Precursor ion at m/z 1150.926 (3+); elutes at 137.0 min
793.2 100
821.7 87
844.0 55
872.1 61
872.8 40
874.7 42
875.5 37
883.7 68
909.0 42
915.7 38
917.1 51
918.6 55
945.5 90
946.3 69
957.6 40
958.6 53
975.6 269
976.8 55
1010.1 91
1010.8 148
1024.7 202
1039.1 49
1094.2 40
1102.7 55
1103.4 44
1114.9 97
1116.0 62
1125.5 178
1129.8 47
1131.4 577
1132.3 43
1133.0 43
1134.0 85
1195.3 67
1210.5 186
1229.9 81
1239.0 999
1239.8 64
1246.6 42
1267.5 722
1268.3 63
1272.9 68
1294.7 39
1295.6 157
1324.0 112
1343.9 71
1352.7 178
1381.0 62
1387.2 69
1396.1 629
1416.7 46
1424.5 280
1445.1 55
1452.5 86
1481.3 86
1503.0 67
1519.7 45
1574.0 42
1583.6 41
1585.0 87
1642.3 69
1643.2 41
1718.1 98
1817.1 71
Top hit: (cam)-GATC(cam)TISNIGSAGGQWFTPVINHPEVAILGIGR 40%
Measured neutral mass: 3449.756 Da
Labelled peaks: 793.2 y15²⁺, 883.7 b17²⁺, 917.1 y17²⁺, 958.6 b9-NH3, 975.6 b9, 1010.1 y18²⁺, 1024.7 y10, 1131.4 y21²⁺, 1210.5 y23²⁺, 1229.9 y24-H2O²⁺, 1239.0 y24²⁺, 1295.6 y25²⁺, 1396.1 y27²⁺, 1452.5 y28²⁺, 1503.0 y29²⁺, 1585.0 y15

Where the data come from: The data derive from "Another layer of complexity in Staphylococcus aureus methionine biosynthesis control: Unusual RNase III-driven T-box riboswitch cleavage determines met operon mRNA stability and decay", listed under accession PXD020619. Sample: Staphylococcus aureus subsp. aureus str. Newman. Proteins were proteolysed with trypsin. Fragmentation: CID. Fragment m/z values are accurate only to about 0.5.